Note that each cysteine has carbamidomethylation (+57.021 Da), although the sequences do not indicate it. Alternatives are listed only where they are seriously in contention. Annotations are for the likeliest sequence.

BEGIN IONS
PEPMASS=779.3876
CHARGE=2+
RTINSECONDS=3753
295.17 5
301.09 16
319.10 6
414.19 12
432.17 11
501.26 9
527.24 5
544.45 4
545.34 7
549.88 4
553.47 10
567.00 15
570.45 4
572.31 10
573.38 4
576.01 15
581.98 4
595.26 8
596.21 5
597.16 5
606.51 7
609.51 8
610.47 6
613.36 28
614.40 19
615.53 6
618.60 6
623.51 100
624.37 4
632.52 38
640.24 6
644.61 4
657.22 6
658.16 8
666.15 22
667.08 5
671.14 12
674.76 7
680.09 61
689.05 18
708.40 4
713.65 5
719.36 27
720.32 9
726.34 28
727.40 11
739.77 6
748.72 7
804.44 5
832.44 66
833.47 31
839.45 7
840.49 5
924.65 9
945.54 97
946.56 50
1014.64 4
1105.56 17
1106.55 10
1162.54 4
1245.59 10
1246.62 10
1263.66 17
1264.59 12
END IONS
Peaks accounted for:
y2: 295.17
y5: 613.36
y6: 726.34
y7: 839.45
b5: 501.26
b6: 572.31
b7: 719.36
b8: 832.44
b9: 945.54
b10: 1105.56
b10²⁺: 553.47
b11: 1162.54
b12: 1263.66
b12²⁺: 632.52
b13²⁺: 689.05
y5-H2O: 595.26
y6-H2O: 708.40
b12-H2O: 1245.59
b12-H2O²⁺: 623.51
a8: 804.44
b6+i: 573.38
b7+i: 720.32
y6+i: 727.40
b8+i: 833.47
b9+i: 946.56
b10+i: 1106.55
b12+i: 1264.59
Peptide matches: {"RSAGEAFIICGTLY": "99%"}
PTMs: only the fixed ones
Formula: C69H108N18O21S
Theoretical neutral mass: 1556.7657 Da
Error: -3.3 ppm
Bonds covered: 9 of 13
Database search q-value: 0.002

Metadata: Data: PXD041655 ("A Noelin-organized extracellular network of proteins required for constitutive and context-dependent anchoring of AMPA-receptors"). Species in the dataset: Mus musculus and Rattus norvegicus. Conditions of this sample: method: Orbitrap Elite, nanoLC-MS/MS, CID top-10, positive; genotype: wild type; treatment: affinity purification with anti-His-tag antibody. The protease here was trypsin. Ions fragmented via CID. Fragments were measured at unit resolution, so match them within 0.5 m/z.